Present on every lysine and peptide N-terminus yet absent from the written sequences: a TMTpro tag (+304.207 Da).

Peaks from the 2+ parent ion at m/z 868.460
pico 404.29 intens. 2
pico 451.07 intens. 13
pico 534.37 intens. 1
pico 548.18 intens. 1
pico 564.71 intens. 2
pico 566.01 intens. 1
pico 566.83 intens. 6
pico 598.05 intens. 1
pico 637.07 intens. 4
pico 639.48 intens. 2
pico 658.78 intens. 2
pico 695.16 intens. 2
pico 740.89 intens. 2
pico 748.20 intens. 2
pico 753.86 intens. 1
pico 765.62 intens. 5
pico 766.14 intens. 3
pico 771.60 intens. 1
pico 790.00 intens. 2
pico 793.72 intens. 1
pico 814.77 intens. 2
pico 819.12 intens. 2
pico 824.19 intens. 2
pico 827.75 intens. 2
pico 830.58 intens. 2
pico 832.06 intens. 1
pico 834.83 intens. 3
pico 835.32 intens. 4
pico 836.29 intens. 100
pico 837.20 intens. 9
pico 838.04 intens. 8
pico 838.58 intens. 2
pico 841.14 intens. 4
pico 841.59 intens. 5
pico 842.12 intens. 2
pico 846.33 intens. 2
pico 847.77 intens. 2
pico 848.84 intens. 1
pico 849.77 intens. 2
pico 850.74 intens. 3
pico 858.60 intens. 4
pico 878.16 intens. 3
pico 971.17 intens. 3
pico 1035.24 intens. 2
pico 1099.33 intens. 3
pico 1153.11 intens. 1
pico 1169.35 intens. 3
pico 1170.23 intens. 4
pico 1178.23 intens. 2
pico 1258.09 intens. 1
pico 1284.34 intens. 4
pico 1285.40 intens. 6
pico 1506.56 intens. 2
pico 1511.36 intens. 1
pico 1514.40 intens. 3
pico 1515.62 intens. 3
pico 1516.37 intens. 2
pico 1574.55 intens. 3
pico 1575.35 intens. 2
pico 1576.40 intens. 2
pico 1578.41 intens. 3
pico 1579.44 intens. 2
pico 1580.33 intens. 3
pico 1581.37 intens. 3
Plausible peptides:
#1 M(+15.99)DQYLQADK, confident
Elemental formula: C63[13C]14H124N14[15N]4O24S
Share of listed intensity explained: 20%
Bond coverage: 8 of 8
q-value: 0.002
Stretches of unproven order: none
Ion assignments:
* 451.07 = y1
* 637.07 = y3
* 878.16 = y5
* 1169.35 = y7
* 1284.34 = y8
* 566.83 = b2
* 695.16 = b3
* 971.17 = b5
* 1099.33 = b6
* 1170.23 = b7
* 1285.40 = b8
* 841.14 = b4-NH3

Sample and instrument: Species of origin: Bacillus phage SPO1. The study asks which proteins in Bacillus phage SPO1-infected cell lysate bind the bacterial immune signal 3′3′-cGAMP, as part of discovering the anti-CBASS protein Acb4. Lysates were incubated with buffer, 3′3′-cGAMP or 3′3′-cGG, heated across a temperature gradient, and the soluble proteins were compared by TMT-multiplexed proteome integral solubility alteration (PISA) proteomics. Sample details: material: phage-infected cell lysate; extract: soluble protein after heat treatment (PISA); multiplexed conditions: buffer control, 3′3′-cGAMP 200 µM, 3′3′-cGG 200 µM; heat gradient 48–58 °C. Digestion was done with trypsin. Instrument: Orbitrap Eclipse (fragmentation by CID). Expect fragment mass errors of up to 0.5 m/z.